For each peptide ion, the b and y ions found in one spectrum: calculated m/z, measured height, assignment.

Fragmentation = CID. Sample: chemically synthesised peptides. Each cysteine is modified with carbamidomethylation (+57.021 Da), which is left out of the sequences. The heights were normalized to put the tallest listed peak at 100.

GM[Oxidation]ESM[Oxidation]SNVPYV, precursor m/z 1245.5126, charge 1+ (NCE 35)
378.20 1 y3
421.14 1 b4
477.27 1 y4
568.17 1 b5
591.31 1 y5
655.21 1 b6
678.35 1 y6
769.25 26 b7
825.38 1 y7
868.32 100 b8
912.41 1 y8
965.37 2 b9
1041.46 1 y9
1128.43 25 b10

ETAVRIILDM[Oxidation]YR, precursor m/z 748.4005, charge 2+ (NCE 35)
231.10 1 b2
302.13 2 b3
338.18 2 y2
392.24 1 b7²⁺
401.20 2 b4
448.78 1 b8²⁺
470.25 1 y7²⁺
485.22 49 y3
506.30 1 b9²⁺
548.30 4 y8²⁺
557.30 5 b5
597.84 1 y9²⁺
600.24 6 y4
633.36 3 y10²⁺
661.34 3 b11²⁺
670.39 3 b6
683.88 44 y11²⁺
713.33 8 y5
783.47 6 b7
826.41 6 y6
896.56 6 b8
939.50 10 y7
1011.58 100 b9
1095.60 1 y8
1158.62 3 b10
1265.70 1 y10
1321.68 4 b11
1366.75 1 y11

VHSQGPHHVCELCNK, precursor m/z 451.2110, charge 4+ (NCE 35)
131.08 1 y2²⁺
147.11 2 y1
211.10 1 y3²⁺
226.62 6 b4²⁺
237.13 35 b2
248.46 1 b7³⁺
255.13 1 b5²⁺
261.16 5 y2
267.64 5 y4²⁺
294.14 1 b8³⁺
303.65 1 b6²⁺
324.17 2 b3
327.17 3 b9³⁺
332.16 1 y5²⁺
380.51 33 b10³⁺
399.51 1 y9³⁺
412.18 15 y6²⁺
421.19 54 y3
423.52 3 b11³⁺
431.87 15 y10³⁺
440.71 55 b8²⁺
461.22 7 b12³⁺
461.71 27 y7²⁺
490.25 27 b9²⁺
493.56 1 y12³⁺
509.25 3 b5
522.57 100 y13³⁺
530.24 5 y8²⁺
534.27 40 y4
570.26 17 b10²⁺
598.77 10 y9²⁺
606.30 1 b6
634.78 64 b11²⁺
647.29 9 y10²⁺
663.31 36 y5
675.81 29 y11²⁺
691.33 14 b12²⁺
739.84 1 y12²⁺
743.36 6 b7
771.34 5 b13²⁺
783.35 2 y13²⁺
823.34 7 y6
880.42 1 b8
922.41 1 y7
979.49 1 b9
1059.47 1 y8

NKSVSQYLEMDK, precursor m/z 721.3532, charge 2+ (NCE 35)
243.15 9 b2
262.14 6 y2
330.18 8 b3
393.18 18 y3
399.69 1 y6²⁺
404.20 4 b7²⁺
429.25 11 b4
507.23 2 y8²⁺
516.28 8 b5
522.22 15 y4
525.27 2 b9²⁺
600.28 1 y10²⁺
635.31 16 y5
644.34 8 b6
648.30 4 b11²⁺
664.33 24 y11²⁺
798.37 18 y6
807.40 8 b7
920.48 10 b8
926.43 10 y7
1013.46 71 y8
1049.53 15 b9
1112.53 46 y9
1180.57 7 b10
1199.56 100 y10
1295.59 15 b11
1327.66 1 y11

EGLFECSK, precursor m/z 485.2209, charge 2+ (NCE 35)
147.11 3 y1
187.07 3 b2
234.14 8 y2
300.16 5 b3
335.65 8 y5²⁺
392.19 12 y6²⁺
394.18 60 y3
420.70 1 y7²⁺
447.22 2 b4
523.22 100 y4
576.27 1 b5
670.29 48 y5
736.30 1 b6
783.37 3 y6
823.33 1 b7
840.39 1 y7

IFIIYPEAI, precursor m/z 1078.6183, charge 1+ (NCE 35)
374.24 6 b3
429.23 55 y4
487.33 7 b4
592.30 39 y5
650.39 57 b5
705.38 15 y6
747.44 5 b6
818.47 4 y7
876.49 10 b7
947.52 100 b8
965.53 2 y8

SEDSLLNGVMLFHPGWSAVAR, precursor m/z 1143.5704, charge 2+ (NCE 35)
345.22 1 y3
416.26 1 y4
419.14 1 b4
503.29 2 y5
532.22 2 b5
564.29 1 y10²⁺
620.83 1 y11²⁺
645.31 1 b6
686.35 2 y12²⁺
689.37 2 y6
722.35 1 b13²⁺
735.89 1 y13²⁺
746.39 4 y7
759.35 1 b7
764.40 3 y14²⁺
770.88 1 b14²⁺
799.39 2 b15²⁺
816.37 2 b8
821.42 7 y15²⁺
843.45 100 y8
877.96 2 y16²⁺
892.43 1 b16²⁺
915.44 4 b9
934.50 2 y17²⁺
971.46 1 b18²⁺
978.02 30 y18²⁺
980.51 51 y9
1021.00 1 b19²⁺
1046.48 2 b10
1056.51 1 b20²⁺
1100.05 3 y20²⁺
1127.57 26 y10
1159.57 2 b11
1240.66 21 y11
1306.63 5 b12
1371.70 37 y12
1443.69 42 b13
1470.77 5 y13
1527.79 15 y14
1540.75 2 b14
1597.77 1 b15
1641.83 11 y15
1754.92 3 y16
1783.85 3 b16
1868.00 1 y17
1870.88 1 b17
1941.92 1 b18

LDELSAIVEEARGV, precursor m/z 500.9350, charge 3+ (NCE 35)
166.11 1 y3²⁺
175.11 15 y2
229.12 14 b2
266.15 7 y5²⁺
330.67 20 y6²⁺
331.21 32 y3
358.16 20 b3
380.20 75 y7²⁺
402.25 69 y4
436.75 20 y8²⁺
471.24 41 b4
472.26 60 y9²⁺
515.78 5 y10²⁺
531.29 59 y5
558.28 62 b5
572.32 2 y11²⁺
629.31 33 b6
636.84 10 y12²⁺
660.33 94 y6
663.85 93 b12²⁺
692.36 44 b13²⁺
694.36 5 y13²⁺
742.40 100 b7
759.40 17 y7
841.47 33 b8
872.48 1 y8
943.52 1 y9
970.51 6 b9
1030.55 1 y10
1099.55 3 b10
1170.59 1 b11